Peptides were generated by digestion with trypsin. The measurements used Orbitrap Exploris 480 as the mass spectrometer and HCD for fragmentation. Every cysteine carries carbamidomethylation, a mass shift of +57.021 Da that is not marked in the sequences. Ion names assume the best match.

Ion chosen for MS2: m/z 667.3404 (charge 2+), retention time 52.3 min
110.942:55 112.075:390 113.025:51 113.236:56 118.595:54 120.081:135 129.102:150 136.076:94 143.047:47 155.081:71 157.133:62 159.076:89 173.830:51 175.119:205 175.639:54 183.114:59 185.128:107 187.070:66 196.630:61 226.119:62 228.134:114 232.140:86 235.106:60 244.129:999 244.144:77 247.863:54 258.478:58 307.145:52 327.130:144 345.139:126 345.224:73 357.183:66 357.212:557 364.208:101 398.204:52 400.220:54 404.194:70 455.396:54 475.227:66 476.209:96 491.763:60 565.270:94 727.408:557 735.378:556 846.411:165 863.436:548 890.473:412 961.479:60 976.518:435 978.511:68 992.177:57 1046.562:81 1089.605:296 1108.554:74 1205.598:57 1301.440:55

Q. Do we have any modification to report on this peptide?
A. No modifications to list.

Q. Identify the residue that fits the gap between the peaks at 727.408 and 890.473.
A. Measured gap 163.065 versus residue mass 163.063: a match to tyrosine (Y).

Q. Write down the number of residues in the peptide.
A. A total of 13 residues.

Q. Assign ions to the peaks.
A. 136.076 imm. Y | 159.076 a2 | 175.119 y1 | 187.070 b2 | 232.140 y2 | 327.130 b4-H2O | 345.139 b4 | 345.224 y3 | 364.208 y7(2+) | 727.408 y7 | 890.473 y8 | 1046.562 y10

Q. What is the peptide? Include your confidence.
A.
- DATGVYPGIDIGR [99%]

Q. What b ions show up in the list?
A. b2 and b4.